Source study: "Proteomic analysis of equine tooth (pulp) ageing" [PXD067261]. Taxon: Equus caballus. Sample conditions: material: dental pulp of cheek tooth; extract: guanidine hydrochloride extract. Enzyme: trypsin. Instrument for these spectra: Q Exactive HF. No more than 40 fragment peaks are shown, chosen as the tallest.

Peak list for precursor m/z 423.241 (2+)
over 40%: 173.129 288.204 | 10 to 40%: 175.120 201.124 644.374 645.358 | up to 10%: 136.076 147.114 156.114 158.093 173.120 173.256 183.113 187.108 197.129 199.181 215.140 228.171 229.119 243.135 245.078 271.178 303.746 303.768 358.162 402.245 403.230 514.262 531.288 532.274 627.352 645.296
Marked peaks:
  175.120 y1 +R
  288.204 y2 +L
  403.230 y3 +D
  532.274 y4 +E
  645.358 y5 +I
  201.124 b2 +SI
  158.093 y1-NH3
  271.178 y2-NH3
  514.262 y4-H2O
  627.352 y5-H2O
  183.113 b2-H2O
  173.129 a2
  215.140 int(IE-CO)
  229.119 int(DL)
  243.135 int(IE)
  245.078 int(ED)
  358.162 int(IED)
Call: SIIEDLR
Confidence in the match: 0.80
Other candidates: SLLEDLR (0.10); SLLEDIR (0.10)
Mass alone cannot separate the I and L versions.
Neutral mass: 844.467 Da